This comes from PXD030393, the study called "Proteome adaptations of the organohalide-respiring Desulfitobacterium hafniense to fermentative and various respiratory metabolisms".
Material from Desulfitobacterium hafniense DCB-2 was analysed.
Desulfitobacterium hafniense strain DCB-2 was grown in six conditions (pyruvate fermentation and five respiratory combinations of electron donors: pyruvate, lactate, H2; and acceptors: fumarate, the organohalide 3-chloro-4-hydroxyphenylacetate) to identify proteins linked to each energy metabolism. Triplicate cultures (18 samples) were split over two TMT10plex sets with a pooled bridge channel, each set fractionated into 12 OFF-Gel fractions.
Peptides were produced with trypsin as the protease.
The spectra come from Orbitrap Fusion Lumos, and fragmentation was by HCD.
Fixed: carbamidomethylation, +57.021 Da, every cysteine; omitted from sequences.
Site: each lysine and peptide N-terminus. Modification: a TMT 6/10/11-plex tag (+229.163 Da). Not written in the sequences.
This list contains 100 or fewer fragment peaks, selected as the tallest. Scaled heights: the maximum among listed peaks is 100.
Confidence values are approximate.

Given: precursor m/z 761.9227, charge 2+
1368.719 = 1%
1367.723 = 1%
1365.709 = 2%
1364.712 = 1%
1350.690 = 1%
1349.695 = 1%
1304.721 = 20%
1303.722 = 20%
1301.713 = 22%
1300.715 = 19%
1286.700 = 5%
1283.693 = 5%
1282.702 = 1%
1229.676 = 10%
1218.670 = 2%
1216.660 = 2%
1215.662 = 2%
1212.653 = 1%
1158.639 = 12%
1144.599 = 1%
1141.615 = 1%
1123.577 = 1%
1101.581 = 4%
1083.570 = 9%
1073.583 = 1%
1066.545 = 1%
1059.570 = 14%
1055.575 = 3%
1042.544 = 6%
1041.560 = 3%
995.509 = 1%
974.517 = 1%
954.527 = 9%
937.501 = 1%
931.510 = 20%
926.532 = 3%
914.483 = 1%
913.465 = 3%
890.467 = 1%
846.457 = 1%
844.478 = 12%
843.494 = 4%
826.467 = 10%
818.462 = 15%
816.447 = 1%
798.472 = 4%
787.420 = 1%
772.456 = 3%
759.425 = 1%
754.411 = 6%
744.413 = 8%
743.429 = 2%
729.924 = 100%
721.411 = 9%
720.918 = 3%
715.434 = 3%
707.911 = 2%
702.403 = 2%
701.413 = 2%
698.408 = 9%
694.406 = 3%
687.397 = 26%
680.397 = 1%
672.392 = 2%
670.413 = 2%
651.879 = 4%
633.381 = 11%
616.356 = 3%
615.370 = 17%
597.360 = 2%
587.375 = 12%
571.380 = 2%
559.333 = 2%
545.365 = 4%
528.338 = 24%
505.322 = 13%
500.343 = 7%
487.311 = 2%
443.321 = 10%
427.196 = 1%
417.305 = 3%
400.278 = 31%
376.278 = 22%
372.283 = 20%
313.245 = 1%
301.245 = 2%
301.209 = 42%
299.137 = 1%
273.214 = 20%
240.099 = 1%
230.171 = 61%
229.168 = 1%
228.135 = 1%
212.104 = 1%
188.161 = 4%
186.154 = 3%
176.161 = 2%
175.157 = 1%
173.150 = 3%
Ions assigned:
376.278 y1 +K
505.322 y2 +E
633.381 y3 +Q
995.509 y6 +SM[Oxidation]Q
1123.577 y7 +Q
301.209 b1 +A
400.278 b2 +V
528.338 b3 +Q
615.370 b4 +S
890.467 b6 +M[Oxidation]Q
487.311 y2-H2O
616.356 y3-NH3
743.429 y4-H2O
744.413 y4-NH3
844.478 y5-CH4SO
931.510 y6-CH4SO
1059.570 y7-CH4SO
1158.639 y8-CH4SO
597.360 b4-H2O
698.408 b5-CH4SO
826.467 b6-CH4SO
954.527 b7-CH4SO
1083.570 b8-CH4SO
273.214 a1
372.283 a2
500.343 a3
587.375 a4
729.924 parent-CH4SO(2+)
230.171 cleaved tag
Assignment: AVQSM[Oxidation]QQEK (near certain, 99%)
Modifications: oxidation on M5 | Elemental formula: C58[13C]8H113N15[15N]2O21S | Precursor mass error: +5.4 ppm | Bonds covered: 7 of 8 | From protein: Methyl-accepting chemotaxis sensory transducer with Cache sensor (Dhaf_3311, B8G2H9) | Residues: 576-584 | Precursor neutral mass: 1521.831 Da | Order taken from the database: M5-Q6